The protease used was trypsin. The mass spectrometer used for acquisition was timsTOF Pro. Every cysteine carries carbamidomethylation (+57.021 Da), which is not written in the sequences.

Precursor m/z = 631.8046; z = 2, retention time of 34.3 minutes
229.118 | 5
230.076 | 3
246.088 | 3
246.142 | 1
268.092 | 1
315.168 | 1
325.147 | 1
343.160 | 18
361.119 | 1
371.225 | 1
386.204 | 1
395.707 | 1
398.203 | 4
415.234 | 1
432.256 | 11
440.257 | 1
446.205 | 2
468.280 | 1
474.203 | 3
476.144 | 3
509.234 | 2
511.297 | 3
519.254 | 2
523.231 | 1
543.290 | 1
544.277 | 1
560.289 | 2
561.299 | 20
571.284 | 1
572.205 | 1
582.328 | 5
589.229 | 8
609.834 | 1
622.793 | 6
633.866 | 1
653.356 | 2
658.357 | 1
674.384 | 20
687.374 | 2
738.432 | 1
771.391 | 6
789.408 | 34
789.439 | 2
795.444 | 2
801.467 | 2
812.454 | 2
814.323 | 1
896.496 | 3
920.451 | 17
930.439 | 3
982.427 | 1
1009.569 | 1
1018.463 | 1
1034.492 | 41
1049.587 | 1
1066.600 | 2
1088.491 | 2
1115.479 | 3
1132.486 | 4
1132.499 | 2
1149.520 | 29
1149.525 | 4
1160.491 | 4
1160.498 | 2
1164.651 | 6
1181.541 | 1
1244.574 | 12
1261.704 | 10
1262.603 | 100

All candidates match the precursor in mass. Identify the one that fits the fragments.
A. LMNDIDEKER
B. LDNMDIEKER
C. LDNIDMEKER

Option B, LDNMDIEKER. b and y ions matched: 7 for A, 12 for B and 8 for C.

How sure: 99%
Marked peaks:
m/z 229.118: b2
m/z 230.076: internal-DN
m/z 315.168: a3
m/z 325.147: b3-H2O
m/z 343.160: b3
m/z 361.119: internal-DNM
m/z 371.225: internal-IEK
m/z 386.204: y6-H2O^2+
m/z 432.256: y3
m/z 446.205: a4
m/z 474.203: b4
m/z 476.144: internal-DNMD
m/z 509.234: y8-NH3^2+
m/z 543.290: y4-H2O
m/z 544.277: y4-NH3
m/z 561.299: y4
m/z 572.205: b5-NH3
m/z 589.229: b5
m/z 674.384: y5
m/z 771.391: y6-H2O
m/z 789.408: y6
m/z 814.323: b7-NH3
m/z 920.451: y7
m/z 1034.492: y8
m/z 1088.491: b9
m/z 1132.499: y9-NH3
m/z 1149.520: y9
m/z 1262.603: precursor